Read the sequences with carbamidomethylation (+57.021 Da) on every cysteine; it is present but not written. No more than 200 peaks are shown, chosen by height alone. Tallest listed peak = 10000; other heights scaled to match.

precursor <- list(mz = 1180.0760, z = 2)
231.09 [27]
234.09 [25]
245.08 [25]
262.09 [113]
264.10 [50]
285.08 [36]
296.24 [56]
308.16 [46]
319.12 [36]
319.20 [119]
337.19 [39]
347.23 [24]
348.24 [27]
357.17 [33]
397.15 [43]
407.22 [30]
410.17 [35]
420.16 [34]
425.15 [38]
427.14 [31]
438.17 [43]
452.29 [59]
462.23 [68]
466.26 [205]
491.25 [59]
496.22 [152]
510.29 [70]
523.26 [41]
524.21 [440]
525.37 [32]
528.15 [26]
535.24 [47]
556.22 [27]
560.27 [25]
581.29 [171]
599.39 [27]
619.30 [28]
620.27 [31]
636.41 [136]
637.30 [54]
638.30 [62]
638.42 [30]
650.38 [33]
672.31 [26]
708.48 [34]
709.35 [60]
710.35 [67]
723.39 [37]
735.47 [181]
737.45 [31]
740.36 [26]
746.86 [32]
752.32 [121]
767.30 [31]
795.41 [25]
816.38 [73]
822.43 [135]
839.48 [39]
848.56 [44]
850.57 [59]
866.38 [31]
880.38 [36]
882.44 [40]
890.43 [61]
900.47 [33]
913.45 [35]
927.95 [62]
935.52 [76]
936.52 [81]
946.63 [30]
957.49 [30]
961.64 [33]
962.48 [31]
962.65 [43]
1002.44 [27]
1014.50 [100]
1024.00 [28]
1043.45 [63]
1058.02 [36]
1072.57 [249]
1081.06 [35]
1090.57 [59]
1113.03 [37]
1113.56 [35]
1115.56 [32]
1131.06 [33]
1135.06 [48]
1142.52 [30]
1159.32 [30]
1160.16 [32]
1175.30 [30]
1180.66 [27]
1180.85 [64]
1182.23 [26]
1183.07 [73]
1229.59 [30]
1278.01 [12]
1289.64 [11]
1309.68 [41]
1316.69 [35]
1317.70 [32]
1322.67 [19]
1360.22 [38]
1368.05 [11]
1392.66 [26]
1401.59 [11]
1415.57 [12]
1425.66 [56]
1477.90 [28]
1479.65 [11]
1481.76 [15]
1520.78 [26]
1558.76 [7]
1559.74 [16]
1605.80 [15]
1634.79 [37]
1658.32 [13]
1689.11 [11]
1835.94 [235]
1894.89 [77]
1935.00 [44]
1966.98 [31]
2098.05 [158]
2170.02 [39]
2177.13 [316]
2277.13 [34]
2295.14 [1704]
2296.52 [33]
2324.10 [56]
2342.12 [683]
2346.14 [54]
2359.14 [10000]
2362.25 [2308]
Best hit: NM[Oxidation]YVIDQYMLHLIQDFATK
ID confidence: 0.90
Competing matches: none
Modified residues: oxidation on M2; Calculated monoisotopic mass: 2358.1388 Da; Backbone bonds with an ion: 14 of 18; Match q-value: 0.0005; Organism: Mus musculus
Fragment assignments: y3 +ATK at 319.20, y4 +F at 466.26, y5 +D at 581.29, y6 +Q at 709.35, y7 +I at 822.43, y8 +L at 935.52, y9 +H at 1072.57, y11 +ML at 1316.69, y15 at 1835.94, y16 +V at 1935.00, y17 +Y at 2098.05, b2 +NM[Oxidation] at 262.09, b3 +Y at 425.15, b4 +V at 524.21, b5 +I at 637.30, b6 +D at 752.32, b7 +Q at 880.38, b8 +Y at 1043.45, y13-H2O++ at 795.41, b5-NH3 at 620.27, a2 at 234.09, a3 at 397.15, a4 at 496.22, parent at 2359.14, y8 isotope at 936.52

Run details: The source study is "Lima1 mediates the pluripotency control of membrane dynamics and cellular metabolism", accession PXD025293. Sample source (organism): Mus musculus. Recorded for this sample: treatment: proximity-dependent biotinylation of Lima1 interactors; extract: anti-biotin antibody enrichment of biotinylated peptides. Protease for the digest: trypsin. Analysis was carried out on timsTOF Pro. Fragments with a clear isotope pattern were recalculated as singly charged ions.